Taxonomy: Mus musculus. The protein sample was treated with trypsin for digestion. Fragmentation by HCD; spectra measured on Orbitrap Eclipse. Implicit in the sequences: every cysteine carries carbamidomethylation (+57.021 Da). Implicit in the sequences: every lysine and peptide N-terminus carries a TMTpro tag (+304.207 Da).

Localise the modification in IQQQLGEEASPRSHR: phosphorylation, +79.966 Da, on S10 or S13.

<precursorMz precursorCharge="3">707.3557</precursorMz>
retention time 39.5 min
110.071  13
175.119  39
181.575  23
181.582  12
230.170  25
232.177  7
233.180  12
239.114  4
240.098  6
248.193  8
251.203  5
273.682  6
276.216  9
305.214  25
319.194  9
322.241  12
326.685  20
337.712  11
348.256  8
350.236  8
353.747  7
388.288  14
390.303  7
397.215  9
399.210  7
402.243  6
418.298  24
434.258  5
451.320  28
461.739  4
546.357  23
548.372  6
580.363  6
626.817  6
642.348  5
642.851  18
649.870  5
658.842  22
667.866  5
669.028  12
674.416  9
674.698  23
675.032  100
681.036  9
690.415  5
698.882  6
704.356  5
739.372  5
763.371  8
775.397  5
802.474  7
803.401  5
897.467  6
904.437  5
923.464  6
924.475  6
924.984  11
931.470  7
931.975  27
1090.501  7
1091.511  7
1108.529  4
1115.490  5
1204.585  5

S10 accounts for y5++ at 326.685 and y3 at 399.210, which S13 cannot do. Assigned site S10: IQQQLGEEAS[Phospho]PRSHR.

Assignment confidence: 99%
Explained peaks: 110.071 imm. H, 175.119 y1, 305.214 whole tag, 326.685 y5++, 390.303 a1, 399.210 y3, 418.298 b1, 546.357 b2, 674.416 b3, 674.698 prec-H3PO4+++, 802.474 b4